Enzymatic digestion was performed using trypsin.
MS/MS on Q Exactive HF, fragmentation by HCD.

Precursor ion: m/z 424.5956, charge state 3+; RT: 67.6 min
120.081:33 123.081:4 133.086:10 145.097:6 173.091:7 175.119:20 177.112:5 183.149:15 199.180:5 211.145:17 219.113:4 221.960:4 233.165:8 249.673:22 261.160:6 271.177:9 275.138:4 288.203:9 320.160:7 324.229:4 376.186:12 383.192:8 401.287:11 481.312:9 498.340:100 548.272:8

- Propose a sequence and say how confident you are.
  TAFLDLLPLIR (99%)

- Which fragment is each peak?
  120.081 is Imm-F, 145.097 is a2, 173.091 is b2, 175.119 is y1, 183.149 is LP-28 internal, 211.145 is LP internal, 219.113 is AF internal, 233.165 is FL-28 internal, 249.673 is y4^2, 261.160 is FL internal, 271.177 is y2-17, 288.203 is y2, 320.160 is b3, 324.229 is LLP internal, 376.186 is FLD internal, 401.287 is y3, 481.312 is y4-17, 498.340 is y4, 548.272 is b5

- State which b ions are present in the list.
  b2, b3 and b5.